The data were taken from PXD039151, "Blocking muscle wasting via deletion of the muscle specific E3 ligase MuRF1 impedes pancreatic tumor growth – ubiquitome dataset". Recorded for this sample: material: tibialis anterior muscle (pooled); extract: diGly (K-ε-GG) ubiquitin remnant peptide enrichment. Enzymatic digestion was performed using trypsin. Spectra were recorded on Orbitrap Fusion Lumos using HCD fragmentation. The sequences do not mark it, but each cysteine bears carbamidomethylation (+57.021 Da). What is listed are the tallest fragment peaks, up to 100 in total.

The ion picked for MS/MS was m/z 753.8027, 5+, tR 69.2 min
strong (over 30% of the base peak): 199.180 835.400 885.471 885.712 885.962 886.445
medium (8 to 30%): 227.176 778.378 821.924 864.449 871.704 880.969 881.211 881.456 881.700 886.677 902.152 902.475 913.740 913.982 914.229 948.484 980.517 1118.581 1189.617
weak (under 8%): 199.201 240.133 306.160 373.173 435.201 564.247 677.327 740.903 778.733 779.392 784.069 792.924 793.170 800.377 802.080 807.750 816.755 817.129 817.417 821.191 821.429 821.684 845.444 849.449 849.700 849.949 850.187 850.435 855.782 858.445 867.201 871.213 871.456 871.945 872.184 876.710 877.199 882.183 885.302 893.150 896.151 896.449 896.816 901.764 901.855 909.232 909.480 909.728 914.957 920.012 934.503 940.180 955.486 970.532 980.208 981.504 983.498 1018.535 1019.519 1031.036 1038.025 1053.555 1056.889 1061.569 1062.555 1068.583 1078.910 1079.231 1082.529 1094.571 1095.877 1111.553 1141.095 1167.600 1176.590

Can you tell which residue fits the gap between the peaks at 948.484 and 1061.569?
Taking the difference yields 113.085, in agreement with leucine or isoleucine (L/I), residue mass 113.084.

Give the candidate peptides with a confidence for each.
LLGSIDIDHTQYKFGHTKVFFKAGLLGTLEEMR
Est. probability: 0.99

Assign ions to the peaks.
| m/z | ion |
|---|---|
| 306.160 | y_2 +MR |
| 435.201 | y_3 +E |
| 564.247 | y_4 +E |
| 677.327 | y_5 +L |
| 778.378 | y_6 +T |
| 835.400 | y_7 +G |
| 948.484 | y_8 +L |
| 1061.569 | y_9 +L |
| 1118.581 | y_10 +G |
| 1189.617 | y_11 +A |
| 920.012 | y_16^2+ |
| 970.532 | y_17^2+ +T |
| 1141.095 | y_20^2+ +FGH |
| 934.503 | y_24^3+ |
| 1018.535 | y_26^3+ +DH |
| 1094.571 | y_28^3+ +DI |
| 227.176 | b_2 +LL |
| 816.755 | b_21^3+ |
| 902.152 | b_24^3+ +KAG |
| 1176.590 | b_11-NH3 |
| 955.486 | b_17-NH3^2+ |
| 1019.519 | b_18-NH3^2+ |
| 1068.583 | b_19-H2O^2+ |
| 199.180 | a_2 |
| 373.173 | internal-GSID |

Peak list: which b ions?
b2, b21 and b24.